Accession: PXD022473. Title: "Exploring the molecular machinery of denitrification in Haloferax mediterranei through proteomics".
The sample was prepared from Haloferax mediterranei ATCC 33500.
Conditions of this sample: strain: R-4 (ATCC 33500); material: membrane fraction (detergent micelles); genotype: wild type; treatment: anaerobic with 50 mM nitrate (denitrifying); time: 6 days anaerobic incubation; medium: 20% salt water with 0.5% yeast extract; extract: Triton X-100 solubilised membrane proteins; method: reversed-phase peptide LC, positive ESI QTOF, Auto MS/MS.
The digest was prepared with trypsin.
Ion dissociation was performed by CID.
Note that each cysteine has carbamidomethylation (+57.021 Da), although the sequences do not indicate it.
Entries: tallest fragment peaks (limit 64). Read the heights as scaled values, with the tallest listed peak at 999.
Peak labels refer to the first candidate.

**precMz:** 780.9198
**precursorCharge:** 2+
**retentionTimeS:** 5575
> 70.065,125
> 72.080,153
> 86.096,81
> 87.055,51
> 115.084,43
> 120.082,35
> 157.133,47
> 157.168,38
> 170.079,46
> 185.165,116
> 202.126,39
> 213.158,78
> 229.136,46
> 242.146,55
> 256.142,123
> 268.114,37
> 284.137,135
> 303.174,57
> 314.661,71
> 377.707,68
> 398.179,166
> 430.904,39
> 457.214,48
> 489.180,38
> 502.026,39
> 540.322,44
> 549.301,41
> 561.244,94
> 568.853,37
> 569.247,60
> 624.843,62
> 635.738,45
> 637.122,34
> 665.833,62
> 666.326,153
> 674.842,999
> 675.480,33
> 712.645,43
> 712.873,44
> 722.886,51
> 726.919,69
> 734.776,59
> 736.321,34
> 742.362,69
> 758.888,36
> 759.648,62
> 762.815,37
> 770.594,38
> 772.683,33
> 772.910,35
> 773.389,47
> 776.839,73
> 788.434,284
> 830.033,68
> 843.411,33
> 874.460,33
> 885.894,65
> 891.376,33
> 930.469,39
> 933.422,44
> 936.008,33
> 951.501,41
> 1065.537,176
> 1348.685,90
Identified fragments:
| m/z | ion |
|---|---|
| 303.174 | y3 +AGR |
| 788.434 | y7 |
| 951.501 | y8 +Y |
| 1065.537 | y9 +N |
| 674.842 | y11++ +PW |
| 213.158 | b2 +IV |
| 773.389 | b6 |
| 666.326 | y11-NH3++ |
| 185.165 | a2 |
| 242.146 | int(QL) |
| 256.142 | int(PW-CO) |
| 284.137 | int(PW) |
| 398.179 | int(PWN) |
| 561.244 | int(PWNY) |
| 70.065 | imm P |
| 72.080 | imm V |
| 86.096 | imm L/I |
| 87.055 | imm N |
| 120.082 | imm F |
Hits:
  IVPWNYPFQLAGR	more likely than not